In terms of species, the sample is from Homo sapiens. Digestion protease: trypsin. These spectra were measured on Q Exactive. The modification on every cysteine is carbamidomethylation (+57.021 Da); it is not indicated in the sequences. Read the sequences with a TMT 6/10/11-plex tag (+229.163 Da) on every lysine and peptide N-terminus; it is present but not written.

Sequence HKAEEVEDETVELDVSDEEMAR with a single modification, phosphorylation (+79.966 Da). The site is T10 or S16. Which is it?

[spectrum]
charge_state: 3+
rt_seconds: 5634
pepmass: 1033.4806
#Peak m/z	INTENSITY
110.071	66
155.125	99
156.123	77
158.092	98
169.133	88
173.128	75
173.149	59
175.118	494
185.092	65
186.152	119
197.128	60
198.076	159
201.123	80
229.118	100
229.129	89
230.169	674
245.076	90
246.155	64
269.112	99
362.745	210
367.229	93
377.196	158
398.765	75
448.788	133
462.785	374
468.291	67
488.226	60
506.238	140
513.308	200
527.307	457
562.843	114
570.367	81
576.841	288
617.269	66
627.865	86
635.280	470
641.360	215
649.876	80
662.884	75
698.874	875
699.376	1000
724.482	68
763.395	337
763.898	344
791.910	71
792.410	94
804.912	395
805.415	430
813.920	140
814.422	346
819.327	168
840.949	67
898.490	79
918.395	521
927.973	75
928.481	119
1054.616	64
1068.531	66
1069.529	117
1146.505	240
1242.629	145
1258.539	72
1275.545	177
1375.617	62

Localized to S16: HKAEEVEDETVELDVS[Phospho]DEEMAR. For b(10) 2+ at 813.920 and b(12) 2+ at 927.973, S16 gives a match and placement on T10 gives none.

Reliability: confident, 99%
Assignments: 110.071 imm(H) | 158.092 y(1)-NH3 | 173.128 internal TV-CO | 175.118 y(1) | 201.123 internal TV | 229.118 internal EV | 229.129 y(2)-NH3 | 230.169 whole tag | 245.076 internal ED | 246.155 y(2) | 362.745 b(2) 2+ | 367.229 b(1) | 377.196 y(3) | 462.785 b(4) 2+ | 488.226 y(4)-H2O | 506.238 y(4) | 527.307 b(5) 2+ | 576.841 b(6) 2+ | 617.269 y(5)-H2O | 635.280 y(5) | 641.360 b(7) 2+ | 698.874 b(8) 2+ | 699.376 b(8) 2+ isotope | 724.482 b(2) | 763.395 b(9) 2+ | 763.898 b(9) 2+ isotope | 804.912 b(10)-H2O 2+ | 805.415 b(10)-H2O 2+ isotope | 813.920 b(10) 2+ | 819.327 y(7)-H3PO4 | 918.395 y(8)-H3PO4 | 927.973 b(12) 2+ | 928.481 b(12) 2+ isotope | 1146.505 y(10)-H3PO4 | 1275.545 y(11)-H3PO4